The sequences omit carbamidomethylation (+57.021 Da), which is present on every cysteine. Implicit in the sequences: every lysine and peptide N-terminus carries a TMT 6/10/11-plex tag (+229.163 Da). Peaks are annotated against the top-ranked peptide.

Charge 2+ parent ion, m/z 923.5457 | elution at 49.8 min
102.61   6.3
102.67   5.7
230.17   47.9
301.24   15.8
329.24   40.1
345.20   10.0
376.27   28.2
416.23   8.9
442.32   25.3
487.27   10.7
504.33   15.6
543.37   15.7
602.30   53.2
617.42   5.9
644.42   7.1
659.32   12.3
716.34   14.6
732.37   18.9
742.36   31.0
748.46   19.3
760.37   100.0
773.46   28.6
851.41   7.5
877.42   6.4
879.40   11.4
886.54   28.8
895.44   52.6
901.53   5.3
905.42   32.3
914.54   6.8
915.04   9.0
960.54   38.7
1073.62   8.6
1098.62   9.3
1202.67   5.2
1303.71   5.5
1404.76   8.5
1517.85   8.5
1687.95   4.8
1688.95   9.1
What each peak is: 376.27 y1 +K | 504.33 y2 +Q | 617.42 y3 +I | 748.46 y4 +M | 960.54 y6 +PD | 1073.62 y7 +L | 1202.67 y8 +E | 1303.71 y9 +T | 1404.76 y10 +T | 1517.85 y11 +L | 329.24 b1 +V | 442.32 b2 +L | 543.37 b3 +T | 644.42 b4 +T | 773.46 b5 +E | 886.54 b6 +L | 1098.62 b8 +PD | 301.24 a1 | 914.54 parent-H2O++ | 230.17 intact tag | 915.04 parent-H2O++ 13C
Match: VLTTELPDMIQK
Probability correct: 0.99
Modifications: only the fixed ones | Elemental formula: C77[13C]8H146N16[15N]2O24S | Calculated mass: 1845.0687 Da | Precursor mass error: +4.4 ppm | Intensity explained: 49% | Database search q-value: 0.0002 | Observed mass: 1845.077 Da | Order not fixed by the main ion series: P7-D8

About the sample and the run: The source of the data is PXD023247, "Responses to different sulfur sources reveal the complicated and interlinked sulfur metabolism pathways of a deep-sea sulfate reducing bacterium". Sample origin: Oceanidesulfovibrio marinus. Sample details: run type: fraction series; strain: CS1; material: cells. The protease used was trypsin. How were the spectra acquired? On Q Exactive Plus, using HCD.